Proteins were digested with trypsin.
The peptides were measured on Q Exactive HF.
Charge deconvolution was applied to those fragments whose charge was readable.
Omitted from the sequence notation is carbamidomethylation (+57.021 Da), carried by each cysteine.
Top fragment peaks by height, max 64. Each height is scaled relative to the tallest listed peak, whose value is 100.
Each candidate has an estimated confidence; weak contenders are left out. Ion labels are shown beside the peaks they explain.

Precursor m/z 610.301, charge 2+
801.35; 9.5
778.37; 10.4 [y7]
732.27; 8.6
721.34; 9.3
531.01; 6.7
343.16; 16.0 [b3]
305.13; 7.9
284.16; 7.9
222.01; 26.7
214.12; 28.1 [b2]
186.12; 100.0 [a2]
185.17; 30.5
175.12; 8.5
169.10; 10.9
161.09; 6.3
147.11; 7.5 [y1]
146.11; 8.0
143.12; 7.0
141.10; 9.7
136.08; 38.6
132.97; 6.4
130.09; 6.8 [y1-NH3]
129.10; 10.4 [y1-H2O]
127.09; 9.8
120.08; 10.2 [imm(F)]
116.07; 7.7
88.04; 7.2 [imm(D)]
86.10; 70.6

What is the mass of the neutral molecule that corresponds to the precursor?
The value is 1218.587 Da, the product of (m/z − 1.00728) and 2.

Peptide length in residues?
11 residues in total.

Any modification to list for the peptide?
Nope.

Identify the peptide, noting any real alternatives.
NVEVGPQSFDK, 0.99

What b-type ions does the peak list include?
b2 and b3.

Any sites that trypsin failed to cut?
No missed cleavages.

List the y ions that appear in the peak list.
y1 and y7.

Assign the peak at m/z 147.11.
m/z 147.11 = y1; the last residue (K), charge 1+.